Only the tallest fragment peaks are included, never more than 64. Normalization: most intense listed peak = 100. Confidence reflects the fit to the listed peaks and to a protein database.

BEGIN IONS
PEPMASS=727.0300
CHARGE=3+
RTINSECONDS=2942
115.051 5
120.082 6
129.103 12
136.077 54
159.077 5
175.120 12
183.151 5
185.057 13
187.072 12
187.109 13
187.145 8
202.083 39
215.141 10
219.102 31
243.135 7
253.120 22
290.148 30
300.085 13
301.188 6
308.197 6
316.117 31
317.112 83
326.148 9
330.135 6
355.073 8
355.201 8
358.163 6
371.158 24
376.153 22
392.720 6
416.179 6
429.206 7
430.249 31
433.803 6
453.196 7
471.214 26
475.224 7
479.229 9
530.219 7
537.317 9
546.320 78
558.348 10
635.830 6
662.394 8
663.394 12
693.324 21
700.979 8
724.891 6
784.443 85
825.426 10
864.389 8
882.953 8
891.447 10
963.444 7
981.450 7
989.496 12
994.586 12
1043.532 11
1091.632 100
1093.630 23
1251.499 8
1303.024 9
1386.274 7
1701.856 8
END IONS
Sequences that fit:
1. SNDVDAEIEDPPIPEKPWK, probability 99%
Mods: none | Molecular formula: C97H147N23O34 | Monoisotopic mass: 2178.0481 Da | Precursor error: +9.2 ppm | Intensity explained: 55% | Bond coverage: 9 of 18 | Source protein: SWI/SNF complex subunit SMARCC1 (SMARCC1, Q92922) | Location: 246-264 | Measured neutral mass: 2178.068 Da
Peak labels: 430.249 -> y3 +PWK, 558.348 -> y4 +K, 784.443 -> y6 +PE, 392.720 -> y6++, 994.586 -> y8 +PI, 1091.632 -> y9 +P, 546.320 -> y9++, 724.891 -> y12++ +IED, 989.496 -> y17++, 202.083 -> b2 +SN, 317.112 -> b3 +D, 416.179 -> b4 +V, 129.103 -> y1-H2O, 537.317 -> y9-H2O++, 185.057 -> b2-NH3, 300.085 -> b3-NH3, 159.077 -> internal DA-CO, 187.072 -> internal DA, 215.141 -> internal EI-CO, 243.135 -> internal EI, 308.197 -> internal PPI, 316.117 -> internal DAE, 355.201 -> internal PEK, 358.163 -> internal IED, 662.394 -> internal PPIPEK

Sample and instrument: The sample material stems from Homo sapiens. Fragmentation was done with HCD.